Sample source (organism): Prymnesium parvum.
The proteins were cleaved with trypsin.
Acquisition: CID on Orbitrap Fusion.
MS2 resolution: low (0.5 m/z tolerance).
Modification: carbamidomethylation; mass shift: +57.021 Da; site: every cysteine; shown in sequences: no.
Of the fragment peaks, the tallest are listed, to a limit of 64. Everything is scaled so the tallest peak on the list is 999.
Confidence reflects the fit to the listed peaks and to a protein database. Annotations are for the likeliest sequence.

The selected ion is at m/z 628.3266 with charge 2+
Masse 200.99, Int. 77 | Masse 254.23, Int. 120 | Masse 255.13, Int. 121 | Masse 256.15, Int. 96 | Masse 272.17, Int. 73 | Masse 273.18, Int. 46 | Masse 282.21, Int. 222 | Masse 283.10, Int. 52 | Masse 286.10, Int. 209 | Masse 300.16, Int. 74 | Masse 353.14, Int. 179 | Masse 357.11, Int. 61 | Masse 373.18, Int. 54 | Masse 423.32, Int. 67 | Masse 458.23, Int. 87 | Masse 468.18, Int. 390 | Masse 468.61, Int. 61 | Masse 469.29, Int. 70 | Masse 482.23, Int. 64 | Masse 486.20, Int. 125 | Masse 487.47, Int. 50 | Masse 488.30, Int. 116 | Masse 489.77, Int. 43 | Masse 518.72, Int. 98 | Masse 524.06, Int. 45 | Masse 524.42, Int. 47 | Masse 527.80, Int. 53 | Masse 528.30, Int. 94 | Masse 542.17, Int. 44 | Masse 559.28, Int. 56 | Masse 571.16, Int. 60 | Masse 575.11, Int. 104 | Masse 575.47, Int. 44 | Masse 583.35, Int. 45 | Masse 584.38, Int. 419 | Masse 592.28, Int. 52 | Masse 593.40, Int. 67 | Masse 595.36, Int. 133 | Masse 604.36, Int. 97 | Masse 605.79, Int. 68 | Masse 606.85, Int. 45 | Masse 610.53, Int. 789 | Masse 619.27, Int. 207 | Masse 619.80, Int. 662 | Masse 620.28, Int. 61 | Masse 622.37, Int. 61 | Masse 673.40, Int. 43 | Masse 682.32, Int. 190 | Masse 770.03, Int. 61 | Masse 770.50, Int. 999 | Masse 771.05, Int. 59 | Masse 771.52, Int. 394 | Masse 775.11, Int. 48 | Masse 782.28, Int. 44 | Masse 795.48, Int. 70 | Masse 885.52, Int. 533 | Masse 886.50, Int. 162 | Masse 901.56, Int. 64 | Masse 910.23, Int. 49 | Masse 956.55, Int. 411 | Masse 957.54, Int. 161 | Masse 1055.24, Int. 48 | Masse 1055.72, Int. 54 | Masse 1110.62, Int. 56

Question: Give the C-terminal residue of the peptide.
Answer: Lysine (K).

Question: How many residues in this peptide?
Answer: The peptide has 12 residues.

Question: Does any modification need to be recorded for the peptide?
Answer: Negative.

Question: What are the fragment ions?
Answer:
ion	m/z
y3	373.18
y4	488.30
y5	559.28
y6	673.40
y7	770.50
y8	885.52
y9	956.55
y10	1055.72
y10++	528.30
b2	200.99
b3	300.16
b5	486.20
b6	583.35
b3-H2O	282.21
b4-H2O	353.14
b5-H2O	468.18
a3	272.17
a5	458.23
precursor-H2O++	619.80
y8 M+1	886.50
y9 M+1	957.54

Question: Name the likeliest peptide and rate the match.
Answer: EAVADPNADLIK (confidence 0.99)

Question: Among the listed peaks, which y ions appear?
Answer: y3, y4, y5, y6, y7, y8, y9 and y10.

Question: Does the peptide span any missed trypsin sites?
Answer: There are none.

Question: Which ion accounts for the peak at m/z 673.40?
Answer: The annotation at m/z 673.40 is y6, which stands for the last 6 residues (NADLIK), charge 1+.